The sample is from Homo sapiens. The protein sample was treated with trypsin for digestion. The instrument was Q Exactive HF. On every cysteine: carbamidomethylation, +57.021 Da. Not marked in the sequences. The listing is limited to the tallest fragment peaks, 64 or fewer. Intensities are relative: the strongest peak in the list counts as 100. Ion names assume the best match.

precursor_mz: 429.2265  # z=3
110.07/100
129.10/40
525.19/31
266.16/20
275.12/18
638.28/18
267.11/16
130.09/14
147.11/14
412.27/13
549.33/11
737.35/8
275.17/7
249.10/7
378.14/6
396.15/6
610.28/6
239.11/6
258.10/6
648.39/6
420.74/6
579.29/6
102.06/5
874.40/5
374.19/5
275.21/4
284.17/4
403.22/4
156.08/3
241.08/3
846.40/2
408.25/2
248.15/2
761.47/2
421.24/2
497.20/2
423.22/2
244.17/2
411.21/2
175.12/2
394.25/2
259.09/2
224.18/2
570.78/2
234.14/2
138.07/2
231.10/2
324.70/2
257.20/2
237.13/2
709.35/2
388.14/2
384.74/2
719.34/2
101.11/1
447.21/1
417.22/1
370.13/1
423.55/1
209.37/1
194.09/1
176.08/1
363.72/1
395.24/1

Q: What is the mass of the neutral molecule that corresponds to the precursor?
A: The expression (m/z − 1.00728) × 3 evaluates to 1284.658 Da.

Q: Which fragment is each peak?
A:
101.11 K immonium
102.06 E immonium
110.07 H immonium
129.10 y1-H2O
130.09 y1-NH3
147.11 y1
231.10 internal EE-CO
237.13 internal VH
239.11 a2
241.08 internal EE-H2O
249.10 b2-H2O
257.20 y2-H2O
259.09 internal EE
266.16 internal HK
267.11 b2
275.12 internal HH
275.17 y4^2
275.21 y2
324.70 y5^2
374.19 internal VHH
388.14 internal EEE
395.24 y3-NH3
396.15 b3
403.22 internal HHK
412.27 y3
423.22 parent-H2O^3
423.55 parent-NH3^3
497.20 a4
525.19 b4
549.33 y4
610.28 a5
638.28 b5
648.39 y5
719.34 b6-H2O
737.35 b6
761.47 y6
874.40 b7

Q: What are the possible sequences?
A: HEEEIVHHKK
Reliability: 0.99
Other candidates: none in contention

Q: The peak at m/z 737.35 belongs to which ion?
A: The peak at m/z 737.35 belongs to b6, i.e. the first 6 residues (HEEEIV), charge 1+.